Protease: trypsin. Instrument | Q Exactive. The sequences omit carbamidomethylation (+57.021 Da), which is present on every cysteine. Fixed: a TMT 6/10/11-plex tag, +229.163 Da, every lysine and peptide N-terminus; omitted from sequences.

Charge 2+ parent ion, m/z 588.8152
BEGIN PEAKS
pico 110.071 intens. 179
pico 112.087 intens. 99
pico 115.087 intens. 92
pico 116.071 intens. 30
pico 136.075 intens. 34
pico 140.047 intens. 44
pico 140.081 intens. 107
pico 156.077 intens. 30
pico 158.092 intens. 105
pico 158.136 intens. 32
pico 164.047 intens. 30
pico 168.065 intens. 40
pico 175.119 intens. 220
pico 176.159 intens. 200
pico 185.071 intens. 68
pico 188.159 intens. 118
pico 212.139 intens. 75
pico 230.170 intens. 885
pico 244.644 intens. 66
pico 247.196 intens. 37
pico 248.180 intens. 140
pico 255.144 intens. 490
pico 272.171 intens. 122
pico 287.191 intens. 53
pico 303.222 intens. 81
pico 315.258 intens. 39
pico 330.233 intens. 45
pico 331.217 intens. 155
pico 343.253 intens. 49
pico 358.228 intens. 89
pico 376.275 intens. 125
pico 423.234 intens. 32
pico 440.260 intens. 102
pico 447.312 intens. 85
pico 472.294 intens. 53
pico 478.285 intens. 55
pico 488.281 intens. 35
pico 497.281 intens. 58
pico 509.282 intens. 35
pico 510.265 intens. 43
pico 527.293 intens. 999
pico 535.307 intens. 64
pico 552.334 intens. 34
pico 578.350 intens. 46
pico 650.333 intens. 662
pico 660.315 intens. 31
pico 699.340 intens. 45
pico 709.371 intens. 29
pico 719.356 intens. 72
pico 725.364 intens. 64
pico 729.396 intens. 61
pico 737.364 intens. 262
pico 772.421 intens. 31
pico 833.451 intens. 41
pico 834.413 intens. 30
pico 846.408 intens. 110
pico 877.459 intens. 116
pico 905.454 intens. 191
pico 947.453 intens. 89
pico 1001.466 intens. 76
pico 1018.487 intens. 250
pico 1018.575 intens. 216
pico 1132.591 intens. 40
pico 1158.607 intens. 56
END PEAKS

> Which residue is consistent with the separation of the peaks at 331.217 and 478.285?
The match is phenylalanine (F): gap 147.068, residue mass 147.068.

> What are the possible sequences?
TFGDSPAPR (99%)

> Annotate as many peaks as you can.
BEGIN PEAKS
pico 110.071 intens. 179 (?)
pico 112.087 intens. 99 (imm R-NH3)
pico 115.087 intens. 92 (?)
pico 116.071 intens. 30 (?)
pico 136.075 intens. 34 (?)
pico 140.047 intens. 44 (?)
pico 140.081 intens. 107 (?)
pico 156.077 intens. 30 (?)
pico 158.092 intens. 105 (y1-NH3)
pico 158.136 intens. 32 (?)
pico 164.047 intens. 30 (?)
pico 168.065 intens. 40 (?)
pico 175.119 intens. 220 (y1)
pico 176.159 intens. 200 (?)
pico 185.071 intens. 68 (?)
pico 188.159 intens. 118 (?)
pico 212.139 intens. 75 (?)
pico 230.170 intens. 885 (tag ion)
pico 244.644 intens. 66 (?)
pico 247.196 intens. 37 (?)
pico 248.180 intens. 140 (?)
pico 255.144 intens. 490 (y2-NH3)
pico 272.171 intens. 122 (y2)
pico 287.191 intens. 53 (?)
pico 303.222 intens. 81 (a1)
pico 315.258 intens. 39 (?)
pico 330.233 intens. 45 (?)
pico 331.217 intens. 155 (b1)
pico 343.253 intens. 49 (?)
pico 358.228 intens. 89 (?)
pico 376.275 intens. 125 (?)
pico 423.234 intens. 32 (y4-NH3)
pico 440.260 intens. 102 (y4)
pico 447.312 intens. 85 (?)
pico 472.294 intens. 53 (?)
pico 478.285 intens. 55 (b2)
pico 488.281 intens. 35 (?)
pico 497.281 intens. 58 (?)
pico 509.282 intens. 35 (y5-H2O)
pico 510.265 intens. 43 (y5-NH3)
pico 527.293 intens. 999 (y5)
pico 535.307 intens. 64 (b3)
pico 552.334 intens. 34 (?)
pico 578.350 intens. 46 (?)
pico 650.333 intens. 662 (b4)
pico 660.315 intens. 31 (?)
pico 699.340 intens. 45 (y7)
pico 709.371 intens. 29 (a5)
pico 719.356 intens. 72 (b5-H2O)
pico 725.364 intens. 64 (?)
pico 729.396 intens. 61 (?)
pico 737.364 intens. 262 (b5)
pico 772.421 intens. 31 (?)
pico 833.451 intens. 41 (?)
pico 834.413 intens. 30 (b6)
pico 846.408 intens. 110 (y8)
pico 877.459 intens. 116 (a7)
pico 905.454 intens. 191 (b7)
pico 947.453 intens. 89 (?)
pico 1001.466 intens. 76 (?)
pico 1018.487 intens. 250 (?)
pico 1018.575 intens. 216 (?)
pico 1132.591 intens. 40 (?)
pico 1158.607 intens. 56 (?)
END PEAKS

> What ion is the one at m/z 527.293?
m/z 527.293 corresponds to y5, i.e. the last 5 residues (SPAPR), charge 1+.